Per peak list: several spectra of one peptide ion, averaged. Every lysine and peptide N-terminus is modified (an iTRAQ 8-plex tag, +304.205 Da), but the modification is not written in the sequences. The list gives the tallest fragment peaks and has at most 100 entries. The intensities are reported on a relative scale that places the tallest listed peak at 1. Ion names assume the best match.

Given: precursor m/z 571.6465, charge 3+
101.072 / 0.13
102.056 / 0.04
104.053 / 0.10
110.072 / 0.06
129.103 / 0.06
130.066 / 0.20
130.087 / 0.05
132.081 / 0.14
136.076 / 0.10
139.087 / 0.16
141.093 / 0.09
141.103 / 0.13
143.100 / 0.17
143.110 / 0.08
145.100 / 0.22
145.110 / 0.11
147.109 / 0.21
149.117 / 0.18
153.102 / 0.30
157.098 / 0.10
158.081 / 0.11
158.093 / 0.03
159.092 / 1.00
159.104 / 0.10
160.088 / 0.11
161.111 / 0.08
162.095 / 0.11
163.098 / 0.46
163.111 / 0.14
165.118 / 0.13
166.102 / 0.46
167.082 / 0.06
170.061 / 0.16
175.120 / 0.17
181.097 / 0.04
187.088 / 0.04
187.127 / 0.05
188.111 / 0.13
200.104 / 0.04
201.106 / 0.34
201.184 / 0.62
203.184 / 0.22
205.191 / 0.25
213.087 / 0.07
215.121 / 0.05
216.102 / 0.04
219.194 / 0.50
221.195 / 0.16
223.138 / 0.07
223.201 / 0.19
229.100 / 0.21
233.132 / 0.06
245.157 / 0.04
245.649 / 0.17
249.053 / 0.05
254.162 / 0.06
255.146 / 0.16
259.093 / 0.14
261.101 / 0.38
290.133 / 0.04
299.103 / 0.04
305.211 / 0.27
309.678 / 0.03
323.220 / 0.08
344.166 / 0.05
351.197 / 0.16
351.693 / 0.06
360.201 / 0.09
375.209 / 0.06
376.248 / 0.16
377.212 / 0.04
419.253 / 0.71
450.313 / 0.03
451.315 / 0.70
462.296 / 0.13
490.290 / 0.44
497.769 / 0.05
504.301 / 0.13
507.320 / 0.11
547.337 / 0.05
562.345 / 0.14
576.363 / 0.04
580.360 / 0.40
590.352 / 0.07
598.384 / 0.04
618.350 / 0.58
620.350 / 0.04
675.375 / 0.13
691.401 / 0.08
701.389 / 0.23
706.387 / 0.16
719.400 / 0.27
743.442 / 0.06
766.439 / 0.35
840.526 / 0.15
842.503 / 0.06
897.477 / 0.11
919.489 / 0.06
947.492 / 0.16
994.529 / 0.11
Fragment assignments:
- imm(Q), 101.072
- imm(E), 102.056
- imm(M), 104.053
- imm(W), 159.092
- cleaved tag, 305.211
- y3-NH3++, 375.209
- b1, 419.253
- y1, 451.315
- a2, 462.296
- b2, 490.290
- y5++, 497.769
- y2-H2O, 562.345
- y2, 580.360
- a3, 590.352
- b3, 618.350
- a4, 691.401
- b4-H2O, 701.389
- b4, 719.400
- y3, 766.439
- y4, 897.477
- a6, 919.489
- b6, 947.492
- y5, 994.529
Assignment: NAQTPMWEK
Confidence in the match: almost certain, 99%
Elemental formula: C62[13C]14H121N19[15N]2O21S
Explained intensity: 37%
Protein's organism: Escherichia coli
Order taken from the database: none

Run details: The sample under study is from Escherichia coli. The peptide ions were fragmented by HCD.